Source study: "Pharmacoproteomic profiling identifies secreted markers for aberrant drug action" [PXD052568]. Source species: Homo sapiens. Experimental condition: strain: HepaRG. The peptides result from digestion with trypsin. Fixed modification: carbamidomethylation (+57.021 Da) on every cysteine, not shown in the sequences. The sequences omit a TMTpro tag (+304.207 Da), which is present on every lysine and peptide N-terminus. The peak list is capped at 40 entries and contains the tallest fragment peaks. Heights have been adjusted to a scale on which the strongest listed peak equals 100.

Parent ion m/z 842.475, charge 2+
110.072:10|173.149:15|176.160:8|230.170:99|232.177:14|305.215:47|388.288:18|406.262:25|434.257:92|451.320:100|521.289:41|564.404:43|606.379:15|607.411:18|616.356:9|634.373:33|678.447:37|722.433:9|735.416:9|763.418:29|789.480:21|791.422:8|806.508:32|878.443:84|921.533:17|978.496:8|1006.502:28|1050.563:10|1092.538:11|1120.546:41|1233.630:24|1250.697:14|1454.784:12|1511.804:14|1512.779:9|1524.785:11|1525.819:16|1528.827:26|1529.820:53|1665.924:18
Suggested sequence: ESLEDQNLK
Confidence in the match: near certain, 99%
Runners-up: none
Modified residues: only the fixed ones | Calculated mass: 1682.9336 Da | Share of listed intensity explained: 65% | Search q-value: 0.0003 | Protein's organism: Homo sapiens | Residues the ladder does not order: none
Peak assignments:
  451.320 y1
  434.257 b1
  878.443 b5
  305.215 whole tag
  564.404 y2
  1120.546 b7
  521.289 b2
  678.447 y3
  634.373 b3
  806.508 y4
  763.418 b4
  1006.502 b6
  406.262 a1
  1233.630 b8
  789.480 y4-NH3
  921.533 y5
  606.379 a3
  1250.697 y8
  735.416 a4